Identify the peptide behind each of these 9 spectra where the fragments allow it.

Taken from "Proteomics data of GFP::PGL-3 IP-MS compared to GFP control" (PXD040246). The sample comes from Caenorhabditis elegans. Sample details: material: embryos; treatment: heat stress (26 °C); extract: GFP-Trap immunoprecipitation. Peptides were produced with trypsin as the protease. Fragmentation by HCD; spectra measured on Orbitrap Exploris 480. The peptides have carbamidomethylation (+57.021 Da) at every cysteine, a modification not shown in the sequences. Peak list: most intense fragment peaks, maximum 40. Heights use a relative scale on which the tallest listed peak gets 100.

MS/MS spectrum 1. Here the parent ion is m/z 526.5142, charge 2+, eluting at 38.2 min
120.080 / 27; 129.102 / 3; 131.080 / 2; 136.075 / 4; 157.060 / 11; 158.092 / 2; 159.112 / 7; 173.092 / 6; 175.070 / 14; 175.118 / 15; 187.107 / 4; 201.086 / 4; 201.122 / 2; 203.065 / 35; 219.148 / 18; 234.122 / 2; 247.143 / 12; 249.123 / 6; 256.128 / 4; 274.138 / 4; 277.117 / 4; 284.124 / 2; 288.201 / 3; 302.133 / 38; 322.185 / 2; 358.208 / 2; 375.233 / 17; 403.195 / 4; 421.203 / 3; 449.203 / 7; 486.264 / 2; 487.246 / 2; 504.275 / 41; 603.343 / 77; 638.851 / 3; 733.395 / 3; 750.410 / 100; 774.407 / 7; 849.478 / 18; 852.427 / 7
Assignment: no confident match

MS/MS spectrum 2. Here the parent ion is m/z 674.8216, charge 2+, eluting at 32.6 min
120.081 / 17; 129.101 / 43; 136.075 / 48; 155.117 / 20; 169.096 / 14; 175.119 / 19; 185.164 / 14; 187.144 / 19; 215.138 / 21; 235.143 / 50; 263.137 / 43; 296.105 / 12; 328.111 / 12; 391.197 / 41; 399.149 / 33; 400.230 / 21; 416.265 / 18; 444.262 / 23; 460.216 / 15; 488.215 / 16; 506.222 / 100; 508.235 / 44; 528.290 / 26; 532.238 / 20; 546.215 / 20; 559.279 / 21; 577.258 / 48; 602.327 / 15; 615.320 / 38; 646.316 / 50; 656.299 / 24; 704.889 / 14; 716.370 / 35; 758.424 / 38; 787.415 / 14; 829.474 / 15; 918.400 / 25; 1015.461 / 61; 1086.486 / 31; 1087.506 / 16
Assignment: YVAPCYAYVSR (80%)
Matched peaks:
ion	m/z
immonium Y	136.075
y1	175.119
a2	235.143
b2	263.137
y8^2+	508.235
y7	918.400
y8	1015.461
y9	1086.486
b9	1087.506

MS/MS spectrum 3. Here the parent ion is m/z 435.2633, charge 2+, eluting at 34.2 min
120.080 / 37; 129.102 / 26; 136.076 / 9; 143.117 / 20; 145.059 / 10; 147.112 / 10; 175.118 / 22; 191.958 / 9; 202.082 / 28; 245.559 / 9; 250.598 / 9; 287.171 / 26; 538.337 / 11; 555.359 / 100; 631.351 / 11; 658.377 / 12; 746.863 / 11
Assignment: none found

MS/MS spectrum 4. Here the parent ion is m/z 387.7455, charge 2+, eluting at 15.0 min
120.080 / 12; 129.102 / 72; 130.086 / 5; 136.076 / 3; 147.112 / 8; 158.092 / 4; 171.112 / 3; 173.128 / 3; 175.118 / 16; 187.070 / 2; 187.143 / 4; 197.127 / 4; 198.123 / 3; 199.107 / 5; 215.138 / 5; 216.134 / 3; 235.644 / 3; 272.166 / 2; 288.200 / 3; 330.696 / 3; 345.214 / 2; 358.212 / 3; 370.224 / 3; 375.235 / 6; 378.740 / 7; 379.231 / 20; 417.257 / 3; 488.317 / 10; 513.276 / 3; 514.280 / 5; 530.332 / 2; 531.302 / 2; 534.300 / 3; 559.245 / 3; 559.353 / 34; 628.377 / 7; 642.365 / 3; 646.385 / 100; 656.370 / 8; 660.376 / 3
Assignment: KSALSLR (98%)
PTMs: none | Cleavages seen: 6 of 6
Matched peaks:
ion	m/z
y1-NH3	158.092
y1	175.118
b2-H2O	198.123
b2-NH3	199.107
b2	216.134
y2	288.200
y3	375.235
precursor-H2O^2+	378.740
precursor-NH3^2+	379.231
y4	488.317
y5	559.353
y6-H2O	628.377
y6	646.385

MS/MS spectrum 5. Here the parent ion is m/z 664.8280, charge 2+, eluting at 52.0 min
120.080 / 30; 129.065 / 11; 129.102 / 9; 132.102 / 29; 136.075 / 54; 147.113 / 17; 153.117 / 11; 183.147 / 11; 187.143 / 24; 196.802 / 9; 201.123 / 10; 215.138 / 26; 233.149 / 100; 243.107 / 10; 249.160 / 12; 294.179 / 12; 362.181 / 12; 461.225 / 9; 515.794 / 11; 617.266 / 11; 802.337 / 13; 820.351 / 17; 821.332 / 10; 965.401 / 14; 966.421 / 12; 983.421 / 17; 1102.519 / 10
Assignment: GAGGFGSTGQYITL (90%)
PTMs: none | Cleavages seen: 6 of 13
Matched peaks:
ion	m/z
immonium F	120.080
b2	129.065
y1	132.102
immonium Y	136.075
y2-H2O	215.138
y2	233.149
b4	243.107
b8-H2O	617.266
b10-H2O	802.337
b10	820.351
b11-H2O	965.401
b11	983.421

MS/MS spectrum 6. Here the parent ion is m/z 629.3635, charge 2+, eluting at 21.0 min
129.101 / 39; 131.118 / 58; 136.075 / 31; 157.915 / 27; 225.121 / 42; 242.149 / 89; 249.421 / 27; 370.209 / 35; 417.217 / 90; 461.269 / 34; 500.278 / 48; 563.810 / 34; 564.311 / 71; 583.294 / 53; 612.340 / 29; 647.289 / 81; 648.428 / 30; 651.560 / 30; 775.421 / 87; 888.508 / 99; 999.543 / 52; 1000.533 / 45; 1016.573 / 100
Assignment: LQQLADKLGSGK (90%)
PTMs: none | Cleavages seen: 4 of 11
Matched peaks:
ion	m/z
y1-H2O	129.101
b2-NH3	225.121
b2	242.149
b3	370.209
y5	461.269
y10-NH3^2+	500.278
y11-H2O^2+	563.810
y11-NH3^2+	564.311
y8	775.421
y9	888.508
y10-NH3	999.543
y10	1016.573

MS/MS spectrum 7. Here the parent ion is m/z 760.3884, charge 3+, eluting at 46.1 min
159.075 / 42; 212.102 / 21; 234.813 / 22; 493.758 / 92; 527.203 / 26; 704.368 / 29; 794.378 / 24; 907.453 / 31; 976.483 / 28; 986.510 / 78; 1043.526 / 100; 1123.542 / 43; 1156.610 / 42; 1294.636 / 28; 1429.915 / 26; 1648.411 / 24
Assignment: unidentified

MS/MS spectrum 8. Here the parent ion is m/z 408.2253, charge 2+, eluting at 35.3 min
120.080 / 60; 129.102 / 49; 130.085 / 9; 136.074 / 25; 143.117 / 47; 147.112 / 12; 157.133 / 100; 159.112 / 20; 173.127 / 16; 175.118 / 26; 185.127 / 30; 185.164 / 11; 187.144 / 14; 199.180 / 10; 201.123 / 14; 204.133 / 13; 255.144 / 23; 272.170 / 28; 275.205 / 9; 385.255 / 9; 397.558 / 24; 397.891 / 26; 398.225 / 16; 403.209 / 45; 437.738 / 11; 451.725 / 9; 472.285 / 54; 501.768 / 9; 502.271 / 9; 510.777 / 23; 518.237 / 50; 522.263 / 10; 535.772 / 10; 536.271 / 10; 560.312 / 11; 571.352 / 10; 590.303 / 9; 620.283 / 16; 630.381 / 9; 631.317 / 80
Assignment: ALLDMPR (90%)
PTMs: none | Cleavages seen: 5 of 6
Matched peaks:
ion	m/z
a2	157.133
y1	175.118
b2	185.127
y2-NH3	255.144
y2	272.170
y3	403.209
y4	518.237
y5	631.317

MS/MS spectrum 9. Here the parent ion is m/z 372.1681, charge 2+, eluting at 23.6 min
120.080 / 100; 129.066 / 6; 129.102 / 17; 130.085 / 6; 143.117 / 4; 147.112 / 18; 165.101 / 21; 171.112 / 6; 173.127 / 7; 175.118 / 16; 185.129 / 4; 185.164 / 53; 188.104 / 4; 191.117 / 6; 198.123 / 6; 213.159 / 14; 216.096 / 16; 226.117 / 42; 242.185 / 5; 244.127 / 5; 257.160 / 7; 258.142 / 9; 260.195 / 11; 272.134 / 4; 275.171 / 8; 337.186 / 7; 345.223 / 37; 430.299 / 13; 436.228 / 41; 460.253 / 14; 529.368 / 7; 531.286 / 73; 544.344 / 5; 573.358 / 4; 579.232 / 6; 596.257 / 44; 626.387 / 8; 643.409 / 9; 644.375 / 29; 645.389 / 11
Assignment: none found